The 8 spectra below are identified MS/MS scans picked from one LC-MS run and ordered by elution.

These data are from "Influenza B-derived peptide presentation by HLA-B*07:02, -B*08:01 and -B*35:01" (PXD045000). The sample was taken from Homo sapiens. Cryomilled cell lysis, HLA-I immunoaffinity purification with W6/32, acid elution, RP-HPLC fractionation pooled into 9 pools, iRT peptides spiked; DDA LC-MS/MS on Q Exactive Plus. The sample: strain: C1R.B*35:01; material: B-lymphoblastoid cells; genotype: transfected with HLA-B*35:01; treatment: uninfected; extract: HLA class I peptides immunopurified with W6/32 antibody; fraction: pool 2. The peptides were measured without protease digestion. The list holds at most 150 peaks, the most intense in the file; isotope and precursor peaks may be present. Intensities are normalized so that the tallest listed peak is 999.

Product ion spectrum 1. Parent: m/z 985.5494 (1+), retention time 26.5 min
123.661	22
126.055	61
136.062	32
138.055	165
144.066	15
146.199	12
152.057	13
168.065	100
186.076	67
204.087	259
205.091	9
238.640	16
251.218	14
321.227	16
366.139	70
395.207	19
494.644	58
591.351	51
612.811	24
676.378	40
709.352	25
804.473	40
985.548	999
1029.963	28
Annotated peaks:
ion	m/z
b4	395.207
y5	591.351
b7	676.378
b8	804.473
precursor	985.548
Best match: HAVSPIAKY, 90%
PTMs: none
Bonds covered: 3 of 8
Protein match: Terminal nucleotidyltransferase 4B (TENT4B, Q8NDF8)

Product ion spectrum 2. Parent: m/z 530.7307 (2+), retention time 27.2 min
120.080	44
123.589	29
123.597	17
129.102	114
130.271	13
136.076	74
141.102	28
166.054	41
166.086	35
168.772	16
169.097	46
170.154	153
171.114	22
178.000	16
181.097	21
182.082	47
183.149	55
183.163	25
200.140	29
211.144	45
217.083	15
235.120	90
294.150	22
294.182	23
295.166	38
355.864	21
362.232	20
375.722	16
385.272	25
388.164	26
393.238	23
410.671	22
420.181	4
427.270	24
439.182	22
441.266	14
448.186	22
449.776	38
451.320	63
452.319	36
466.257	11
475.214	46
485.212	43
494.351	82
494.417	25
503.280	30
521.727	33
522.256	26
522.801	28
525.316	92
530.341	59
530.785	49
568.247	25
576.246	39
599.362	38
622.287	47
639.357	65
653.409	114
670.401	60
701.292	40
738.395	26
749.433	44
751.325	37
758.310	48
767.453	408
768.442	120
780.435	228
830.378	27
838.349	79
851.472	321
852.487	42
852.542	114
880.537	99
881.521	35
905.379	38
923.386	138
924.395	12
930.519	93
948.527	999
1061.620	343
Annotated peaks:
ion	m/z
F immonium	120.080
Y immonium	136.076
y1	166.086
b2	235.120
a3	294.150
b7-H2O++	410.671
y4	439.182
b8++	448.186
b4	485.212
precursor-H2O++	521.727
y5	576.246
b7	838.349
y8-H2O	905.379
y8	923.386
y8 M+1	924.395
Best match: HPSYHTDGF, 90%
PTMs: none
Bonds covered: 6 of 8
Protein match: DnaJ homolog subfamily C member 5 (DNAJC5, Q9H3Z4)

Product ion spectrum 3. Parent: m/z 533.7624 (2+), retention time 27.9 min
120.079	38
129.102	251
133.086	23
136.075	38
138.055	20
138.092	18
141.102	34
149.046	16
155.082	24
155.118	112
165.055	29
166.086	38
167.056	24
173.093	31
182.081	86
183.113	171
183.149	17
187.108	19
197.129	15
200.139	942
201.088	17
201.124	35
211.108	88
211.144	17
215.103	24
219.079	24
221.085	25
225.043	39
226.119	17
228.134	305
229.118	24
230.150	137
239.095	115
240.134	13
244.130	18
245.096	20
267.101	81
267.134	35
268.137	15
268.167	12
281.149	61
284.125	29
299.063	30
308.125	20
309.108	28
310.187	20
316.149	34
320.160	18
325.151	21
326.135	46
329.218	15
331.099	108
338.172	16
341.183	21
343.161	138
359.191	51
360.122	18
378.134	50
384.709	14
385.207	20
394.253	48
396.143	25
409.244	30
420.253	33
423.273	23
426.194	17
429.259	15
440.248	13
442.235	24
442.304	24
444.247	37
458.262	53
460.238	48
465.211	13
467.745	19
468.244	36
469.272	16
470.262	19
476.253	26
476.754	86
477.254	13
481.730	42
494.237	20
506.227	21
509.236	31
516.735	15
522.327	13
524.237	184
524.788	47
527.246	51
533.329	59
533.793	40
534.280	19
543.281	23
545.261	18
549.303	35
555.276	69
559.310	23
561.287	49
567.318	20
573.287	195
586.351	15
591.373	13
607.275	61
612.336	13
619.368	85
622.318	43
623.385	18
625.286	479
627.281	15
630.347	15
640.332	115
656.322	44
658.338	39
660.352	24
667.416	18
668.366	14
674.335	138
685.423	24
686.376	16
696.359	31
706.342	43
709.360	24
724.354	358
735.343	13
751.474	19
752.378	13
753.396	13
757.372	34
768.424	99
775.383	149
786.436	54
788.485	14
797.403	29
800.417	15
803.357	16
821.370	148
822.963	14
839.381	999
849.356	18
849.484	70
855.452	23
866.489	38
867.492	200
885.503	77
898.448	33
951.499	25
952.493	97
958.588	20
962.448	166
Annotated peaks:
ion	m/z
internal-VT-H2O	183.113
internal-DV-CO	187.108
a2	200.139
internal-VT	201.124
b2-NH3	211.108
internal-DV	215.103
b2	228.134
internal-LD	229.118
internal-TK	230.150
y2	267.101
internal-DVT	316.149
b3-H2O	325.151
b3-NH3	326.135
internal-VTK	329.218
internal-TKE-H2O	341.183
b3	343.161
internal-TKE	359.191
y3-H2O	378.134
y3	396.143
b4	442.235
internal-DVTK	444.247
internal-VTKE	458.262
y4-CH4SO	460.238
y4-H2O	506.227
y4	524.237
b5	543.281
y5-CH4SO	561.287
y5-H2O	607.275
y5	625.286
y6-CH4SO	660.352
y6-H2O	706.342
y6	724.354
y7-CH4SO	775.383
b7	800.417
y7-H2O	821.370
y7	839.381
Best match: NLDVTKETM(ox), 99%
PTMs: oxidation on M9
Bonds covered: 6 of 8
Protein match: NEDD4-binding protein 2 (N4BP2, Q86UW6)

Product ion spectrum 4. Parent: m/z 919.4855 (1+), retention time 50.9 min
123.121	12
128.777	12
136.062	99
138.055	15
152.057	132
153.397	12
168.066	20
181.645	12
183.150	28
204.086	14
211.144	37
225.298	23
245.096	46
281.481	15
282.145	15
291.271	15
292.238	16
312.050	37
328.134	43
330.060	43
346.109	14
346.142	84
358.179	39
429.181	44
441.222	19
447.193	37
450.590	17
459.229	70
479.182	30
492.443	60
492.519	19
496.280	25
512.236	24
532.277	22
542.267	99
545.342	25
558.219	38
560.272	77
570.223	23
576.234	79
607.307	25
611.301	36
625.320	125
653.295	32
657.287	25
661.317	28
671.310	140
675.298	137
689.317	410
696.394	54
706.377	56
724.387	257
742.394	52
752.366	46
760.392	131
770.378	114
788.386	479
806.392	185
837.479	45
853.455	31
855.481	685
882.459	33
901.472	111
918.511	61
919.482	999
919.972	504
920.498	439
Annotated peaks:
ion	m/z
a2	183.150
b2	211.144
internal-PM(ox)T-H2O	328.134
internal-PM(ox)T	346.142
b3	358.179
b4-H2O	441.222
internal-PM(ox)TT	447.193
b4	459.229
internal-M(ox)TTE	479.182
b5-CH4SO	496.280
a5	532.277
b5-H2O	542.267
b5	560.272
internal-PM(ox)TTE	576.234
b6-CH4SO	625.320
b6-H2O	671.310
internal-PM(ox)TTEV	675.298
b6	689.317
b7-CH4SO	724.387
y7-CH4SO	742.394
a7	760.392
b7-H2O	770.378
b7	788.386
y7	806.392
precursor-CH4SO	855.481
precursor-H2O	901.472
precursor	919.482
Best match: LPM(ox)TTEVL, 99%
PTMs: oxidation on M3
Bonds covered: 7 of 7
Protein match: Pleckstrin homology domain-containing family A member 2 (PLEKHA2, Q9HB19)

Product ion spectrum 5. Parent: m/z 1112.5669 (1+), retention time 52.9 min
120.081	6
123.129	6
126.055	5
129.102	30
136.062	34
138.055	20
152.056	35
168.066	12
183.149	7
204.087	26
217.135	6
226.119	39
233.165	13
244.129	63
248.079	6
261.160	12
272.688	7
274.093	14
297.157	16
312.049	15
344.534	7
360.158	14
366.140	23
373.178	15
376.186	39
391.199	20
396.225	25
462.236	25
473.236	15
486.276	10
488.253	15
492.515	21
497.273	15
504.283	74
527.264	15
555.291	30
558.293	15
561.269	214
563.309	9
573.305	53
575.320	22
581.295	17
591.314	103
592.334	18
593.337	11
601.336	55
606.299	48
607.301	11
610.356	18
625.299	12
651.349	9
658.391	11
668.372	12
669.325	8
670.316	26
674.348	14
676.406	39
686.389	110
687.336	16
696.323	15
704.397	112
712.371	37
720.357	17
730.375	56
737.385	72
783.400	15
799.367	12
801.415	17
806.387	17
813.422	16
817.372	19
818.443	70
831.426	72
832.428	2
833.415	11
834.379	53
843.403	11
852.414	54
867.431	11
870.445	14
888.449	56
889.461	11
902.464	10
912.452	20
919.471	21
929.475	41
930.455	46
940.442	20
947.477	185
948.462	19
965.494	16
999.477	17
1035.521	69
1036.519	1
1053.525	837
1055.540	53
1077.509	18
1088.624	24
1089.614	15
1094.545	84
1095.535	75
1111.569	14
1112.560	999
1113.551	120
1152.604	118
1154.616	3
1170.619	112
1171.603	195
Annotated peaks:
ion	m/z
F immonium	120.081
a2	233.165
b2	261.160
b3	376.186
internal-FDK	391.199
b4-H2O	486.276
b4	504.283
b5-H2O	573.305
b5	591.314
a6	676.406
b6-H2O	686.389
b6	704.397
y6-NH3	720.357
y6	737.385
b7-NH3	801.415
b7	818.443
y7	852.414
b8-H2O	929.475
b8-NH3	930.455
b8	947.477
y8	999.477
precursor-H2O	1094.545
precursor-NH3	1095.535
precursor	1112.560
Best match: LFDKSINEF, 99%
PTMs: none
Bonds covered: 8 of 8
Protein match: Kinetochore protein Spc25 (SPC25, Q9HBM1)

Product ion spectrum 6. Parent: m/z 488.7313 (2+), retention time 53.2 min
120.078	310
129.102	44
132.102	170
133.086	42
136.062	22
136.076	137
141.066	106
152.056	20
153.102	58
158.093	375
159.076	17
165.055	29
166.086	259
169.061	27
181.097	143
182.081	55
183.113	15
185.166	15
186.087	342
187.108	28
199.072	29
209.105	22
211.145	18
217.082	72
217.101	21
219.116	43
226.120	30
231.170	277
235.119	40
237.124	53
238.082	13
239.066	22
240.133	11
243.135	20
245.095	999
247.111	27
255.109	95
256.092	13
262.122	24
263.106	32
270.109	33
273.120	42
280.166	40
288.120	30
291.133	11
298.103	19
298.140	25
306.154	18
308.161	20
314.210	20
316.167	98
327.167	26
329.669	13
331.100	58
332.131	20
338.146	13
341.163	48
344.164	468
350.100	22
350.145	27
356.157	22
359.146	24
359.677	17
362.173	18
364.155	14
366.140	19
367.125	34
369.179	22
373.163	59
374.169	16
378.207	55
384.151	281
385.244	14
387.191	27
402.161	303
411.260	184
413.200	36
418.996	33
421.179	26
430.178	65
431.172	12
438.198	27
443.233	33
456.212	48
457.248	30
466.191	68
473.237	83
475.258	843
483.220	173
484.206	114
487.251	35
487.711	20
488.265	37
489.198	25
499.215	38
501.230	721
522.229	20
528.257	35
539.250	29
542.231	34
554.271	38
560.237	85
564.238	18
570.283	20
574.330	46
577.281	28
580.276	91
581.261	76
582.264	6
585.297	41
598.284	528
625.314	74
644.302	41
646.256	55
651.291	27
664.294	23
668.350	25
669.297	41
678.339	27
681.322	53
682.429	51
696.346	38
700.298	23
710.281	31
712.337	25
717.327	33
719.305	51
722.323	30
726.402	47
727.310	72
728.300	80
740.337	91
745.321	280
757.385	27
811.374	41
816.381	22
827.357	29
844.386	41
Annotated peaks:
ion	m/z
F immonium	120.078
y1	166.086
y2	237.124
y3	308.161
b3-H2O	332.131
b3	350.145
b4	421.179
b5	522.229
b6-H2O	651.291
b6	669.297
a7	712.337
b7-H2O	722.323
b7	740.337
b8	811.374
Best match: DPHATFAAF, 90%
PTMs: none
Bonds covered: 6 of 8
Protein match: DnaJ homolog subfamily B member 4 (DNAJB4, Q9UDY4)
Probably mixed in: NASEVPM(ox)VL (2+), giving y1 132.102, b2 186.087, y2 231.170, b3 273.120, y3 378.207, b4 402.161, y4 475.258, b5 501.230, y5 574.330, b6 598.284, b7 745.321, b8 844.386

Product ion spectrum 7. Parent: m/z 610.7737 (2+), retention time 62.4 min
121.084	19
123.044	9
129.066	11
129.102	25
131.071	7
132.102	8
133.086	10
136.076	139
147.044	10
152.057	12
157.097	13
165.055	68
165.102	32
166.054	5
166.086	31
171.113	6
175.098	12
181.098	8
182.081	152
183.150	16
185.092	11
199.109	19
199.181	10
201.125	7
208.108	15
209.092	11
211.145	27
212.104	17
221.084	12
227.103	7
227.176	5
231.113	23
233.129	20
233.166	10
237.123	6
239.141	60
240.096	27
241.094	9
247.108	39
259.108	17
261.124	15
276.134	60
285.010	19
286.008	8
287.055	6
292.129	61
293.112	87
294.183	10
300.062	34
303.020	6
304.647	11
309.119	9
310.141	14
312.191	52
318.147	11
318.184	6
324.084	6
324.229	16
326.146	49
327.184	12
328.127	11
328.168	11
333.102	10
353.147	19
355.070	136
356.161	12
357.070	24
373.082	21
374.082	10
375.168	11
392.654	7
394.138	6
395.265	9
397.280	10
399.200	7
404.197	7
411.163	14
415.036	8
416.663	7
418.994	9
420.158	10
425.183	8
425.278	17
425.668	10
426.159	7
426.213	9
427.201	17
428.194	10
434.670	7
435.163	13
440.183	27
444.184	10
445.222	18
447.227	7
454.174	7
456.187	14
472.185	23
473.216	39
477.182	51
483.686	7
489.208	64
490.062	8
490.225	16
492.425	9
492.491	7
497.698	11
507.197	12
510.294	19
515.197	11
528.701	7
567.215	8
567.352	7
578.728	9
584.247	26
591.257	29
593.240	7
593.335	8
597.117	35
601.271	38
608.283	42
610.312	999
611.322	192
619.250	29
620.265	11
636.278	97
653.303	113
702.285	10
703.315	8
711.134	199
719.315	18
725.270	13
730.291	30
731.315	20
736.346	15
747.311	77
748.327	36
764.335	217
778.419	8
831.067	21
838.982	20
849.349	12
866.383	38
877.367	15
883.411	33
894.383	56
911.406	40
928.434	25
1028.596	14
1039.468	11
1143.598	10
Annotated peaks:
ion	m/z
Y immonium	136.076
y1	182.081
a2	233.129
b2	261.124
y2-H2O	292.129
y2-NH3	293.112
y2	310.141
internal-PNN	326.146
b3	375.168
y3-NH3	440.183
b4-NH3	472.185
internal-PNNF	473.216
b4	489.208
internal-PNNFQ	601.271
a5	608.283
b5-NH3	619.250
b5	636.278
a6	736.346
b6-NH3	747.311
b6	764.335
a7	883.411
b7-NH3	894.383
b7	911.406
b8	1039.468
Best match: YPNNFQFQY, 98%
PTMs: none
Bonds covered: 7 of 8
Protein match: Beta-hexosaminidase subunit alpha (HEXA, P06865)

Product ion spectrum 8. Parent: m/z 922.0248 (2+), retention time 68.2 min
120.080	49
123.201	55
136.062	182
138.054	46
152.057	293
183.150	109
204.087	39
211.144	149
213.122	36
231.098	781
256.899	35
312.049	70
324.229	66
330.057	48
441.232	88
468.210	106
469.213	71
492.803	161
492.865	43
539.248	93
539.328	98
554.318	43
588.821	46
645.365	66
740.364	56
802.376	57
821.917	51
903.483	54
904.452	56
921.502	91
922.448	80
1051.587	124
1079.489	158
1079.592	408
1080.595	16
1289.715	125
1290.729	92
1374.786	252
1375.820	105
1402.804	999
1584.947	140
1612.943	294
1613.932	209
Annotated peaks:
ion	m/z
internal-IP-CO	183.150
internal-IP	211.144
y2	231.098
internal-IPI	324.229
y4	441.232
b5	539.328
y5	554.318
b11++	588.821
b12++	645.365
a10	1051.587
b10	1079.592
b10 M+1	1080.595
b12	1289.715
b12 M+1	1290.729
b13	1402.804
a15	1584.947
b15	1612.943
Best match: SPRVVPNESIPIIPIPD, 90%
PTMs: none
Bonds covered: 6 of 16
Protein match: Receptor-type tyrosine-protein phosphatase gamma (PTPRG, P23470)